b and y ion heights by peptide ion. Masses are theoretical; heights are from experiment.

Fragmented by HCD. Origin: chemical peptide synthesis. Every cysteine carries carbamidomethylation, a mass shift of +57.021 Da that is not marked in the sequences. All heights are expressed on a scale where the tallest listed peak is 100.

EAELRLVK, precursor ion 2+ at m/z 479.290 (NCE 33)
147.113  100% y1
201.087  10% b2
246.181  13% y2
414.769  16% y7^2
515.366  13% y4
599.315  14% b5
628.450  26% y5
712.399  29% b6
757.493  38% y6
811.467  30% b7

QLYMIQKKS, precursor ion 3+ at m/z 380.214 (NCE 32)
106.050  36% y1
234.145  64% y2
242.150  52% b2
302.195  24% y5^2
362.240  73% y3
367.715  61% y6^2
405.213  15% b3
449.247  39% y7^2
517.297  12% b8^2
603.382  100% y5
734.423  42% y6

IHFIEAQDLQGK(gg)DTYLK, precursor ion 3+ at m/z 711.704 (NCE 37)
147.113  38% y1
251.150  100% b2
260.197  16% y2
398.219  83% b3
423.260  12% y3
511.303  16% b4
524.308  18% y4
639.335  22% y5
640.345  39% b5
711.382  28% b6
747.383  5% y12^2
839.441  9% b7
881.473  11% y6
938.494  42% y7
954.468  29% b8
1066.553  7% y8
1067.552  9% b9
1179.637  12% y9
1294.664  5% y10

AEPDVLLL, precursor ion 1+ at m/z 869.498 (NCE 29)
132.102  4% y1
201.087  5% b2
245.186  5% y2
298.140  4% b3
358.270  3% y3
413.167  4% b4
512.235  55% b5
625.319  100% b6
669.418  55% y6
738.403  84% b7

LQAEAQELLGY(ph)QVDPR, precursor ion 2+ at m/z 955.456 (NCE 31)
175.119  6% y1
242.150  16% b2
272.172  100% y2
313.187  9% b3
442.230  5% b4
513.267  3% b5
614.326  4% y5
641.325  1% b6
770.368  4% b7
857.355  3% y6
883.452  3% b8
914.377  24% y7
1027.461  15% y8
1140.545  9% y9
1269.588  6% y10
1468.683  5% y12
1597.726  1% y13
1668.763  3% y14

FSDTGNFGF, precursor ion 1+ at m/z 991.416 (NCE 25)
166.086  3% y1
223.108  1% y2
235.108  3% b2
350.135  8% b3
370.176  18% y3
451.182  16% b4
484.219  12% y4
508.204  13% b5
541.241  12% y5
622.247  70% b6
642.288  21% y6
757.315  10% y7
769.315  100% b7
826.337  27% b8
844.347  6% y8

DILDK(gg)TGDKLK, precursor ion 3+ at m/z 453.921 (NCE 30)
147.113  13% y1
229.118  22% b2
260.197  6% y2
388.292  9% y3
452.267  24% y7^2
503.319  1% y4
509.780  42% y8^2
560.340  16% y5
566.322  100% y9^2
622.864  2% y10^2
661.388  29% y6
903.526  6% y7
1018.553  7% y8

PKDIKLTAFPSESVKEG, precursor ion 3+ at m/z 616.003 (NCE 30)
205.082  5% y2
226.155  20% b2
291.684  2% b5^2
333.177  28% y3
341.182  12% b3
348.226  5% b6^2
398.750  7% b7^2
416.706  100% y8^2
432.245  5% y4
434.269  17% b8^2
454.266  11% b4
490.240  19% y9^2
507.803  40% b9^2
519.277  12% y5
556.329  7% b10^2
582.361  6% b5
599.845  3% b11^2
648.320  13% y6
664.366  6% b12^2
695.445  6% b6
696.872  3% y13^2
707.882  8% b13^2
735.352  29% y7
796.493  5% b7
810.928  8% y15^2
821.464  3% b15^2
832.405  80% y8
867.530  16% b8
874.975  7% y16^2
979.473  10% y9
1014.598  30% b9
1050.510  3% y10
1151.558  4% y11
1264.642  2% y12

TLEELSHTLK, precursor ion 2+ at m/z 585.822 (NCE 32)
147.113  13% y1
215.139  56% b2
260.197  7% y2
344.182  10% b3
349.713  1% y6^2
361.245  9% y3
473.224  6% b4
478.756  11% y8^2
498.303  9% y4
535.298  13% y9^2
585.336  47% y5
698.420  24% y6
810.399  9% b7
827.462  37% y7
911.447  4% b8
956.505  100% y8
1024.531  2% b9
1069.589  3% y9

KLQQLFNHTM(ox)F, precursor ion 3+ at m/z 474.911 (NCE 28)
166.086  83% y1
185.626  1% b3^2
242.186  9% b2
249.655  14% b4^2
306.197  6% b5^2
313.122  6% y2
370.245  21% b3
379.732  1% b6^2
406.673  4% y6^2
414.169  6% y3
498.303  100% b4
505.283  20% b8^2
551.228  12% y4
555.806  62% b9^2
611.388  56% b5
629.324  63% b10^2
665.271  44% y5
758.456  4% b6
812.340  47% y6
872.499  4% b7
925.424  6% y7
1009.558  2% b8

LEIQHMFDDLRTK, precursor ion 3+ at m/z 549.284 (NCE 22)
243.134  35% b2
259.176  8% y4^2
316.690  6% y5^2
356.218  2% b3
404.262  1% y3
447.738  1% y7^2
507.739  2% b8^2
513.258  4% y8^2
517.346  4% y4
565.253  2% b9^2
581.787  14% y9^2
621.336  2% b5
632.373  3% y5
645.817  15% y10^2
702.359  100% y11^2
747.400  3% y6
752.376  1% b6
766.880  29% y12^2
894.468  2% y7
1014.471  1% b8
1129.498  2% b9

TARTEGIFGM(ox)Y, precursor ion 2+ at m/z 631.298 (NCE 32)
173.092  3% b2
182.081  23% y1
329.117  31% y2
329.193  6% b3
365.198  2% b7^2
386.138  17% y3
430.241  4% b4
438.732  4% b8^2
467.243  8% b9^2
533.206  11% y4
559.283  16% b5
616.305  25% b6
729.389  93% b7
876.457  59% b8
933.479  100% b9
1080.514  19% b10
1089.503  2% y9

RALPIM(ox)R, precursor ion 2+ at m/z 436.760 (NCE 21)
175.119  100% y1
341.230  44% b3
349.705  31% b6^2
532.291  21% y4
551.366  60% b5
645.375  16% y5
698.402  74% b6
716.412  48% y6